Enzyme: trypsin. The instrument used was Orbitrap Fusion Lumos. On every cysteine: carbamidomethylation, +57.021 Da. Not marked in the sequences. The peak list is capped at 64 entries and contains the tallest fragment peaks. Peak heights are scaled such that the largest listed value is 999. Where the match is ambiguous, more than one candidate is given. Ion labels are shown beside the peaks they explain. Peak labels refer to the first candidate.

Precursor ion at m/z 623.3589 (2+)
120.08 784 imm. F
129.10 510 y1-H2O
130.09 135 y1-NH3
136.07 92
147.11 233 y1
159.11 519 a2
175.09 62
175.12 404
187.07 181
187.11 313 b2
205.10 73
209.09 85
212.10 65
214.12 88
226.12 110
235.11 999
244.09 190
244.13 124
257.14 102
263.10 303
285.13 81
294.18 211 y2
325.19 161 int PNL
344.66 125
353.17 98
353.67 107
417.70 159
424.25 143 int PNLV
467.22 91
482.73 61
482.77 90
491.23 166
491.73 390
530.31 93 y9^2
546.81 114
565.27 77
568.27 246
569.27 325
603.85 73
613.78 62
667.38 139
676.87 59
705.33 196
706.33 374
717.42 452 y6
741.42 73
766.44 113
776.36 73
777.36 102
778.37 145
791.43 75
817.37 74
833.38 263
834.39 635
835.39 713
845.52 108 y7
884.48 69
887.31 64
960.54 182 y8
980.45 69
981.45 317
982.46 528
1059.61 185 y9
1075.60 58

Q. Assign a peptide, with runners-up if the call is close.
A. SVVDKPNLVFK 0.99
Likely co-fragmented peptide: DFFGAHTYER (2+, m/z 621.78): y1 175.12, b2 263.10, y3 467.22, y4 568.27, y5 705.33, y6 776.36, y7 833.38, y8 980.45